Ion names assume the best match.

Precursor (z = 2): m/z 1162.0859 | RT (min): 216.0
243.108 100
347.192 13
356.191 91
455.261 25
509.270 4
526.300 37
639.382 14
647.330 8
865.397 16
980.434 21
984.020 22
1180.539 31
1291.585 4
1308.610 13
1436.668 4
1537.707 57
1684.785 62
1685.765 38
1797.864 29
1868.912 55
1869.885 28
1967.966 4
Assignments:
243.11	b2
347.19	y3
356.19	b3
455.26	b4
509.27	b5-NH3
526.30	b5
639.38	b6
647.33	y6
865.40	y8
980.43	y9
1180.54	y11
1291.59	y12-NH3
1308.61	y12
1436.67	y13
1537.71	y14
1684.79	y15
1797.86	y16
1868.91	y17
1967.97	y18
Ranked matches: {"NQLVALFTQQTVDSMSNVEAK": "99%"}
Elemental formula: C99H163N27O35S
Precursor mass error: +2.0 ppm
Backbone bonds with an ion: 13 of 20
Protein match: Flagellar protein FliL (PP_5209, Q88CH2)
Residues: 98-118
Protein's organism: Pseudomonas putida
Residues whose order the peaks leave open: N1-Q2, T11-V12, S14-M15, S16-V18, E19-K21

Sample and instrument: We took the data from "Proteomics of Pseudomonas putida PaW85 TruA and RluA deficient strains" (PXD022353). The material is from Pseudomonas putida KT2440. Conditions of this sample: strain: PaW85 (KT2440 isogenic); material: whole cells; genotype: truA deletion; medium: M9 glucose + casamino acids; time: mid-log phase. The digest was prepared with trypsin. The peptides were measured on LTQ Orbitrap XL.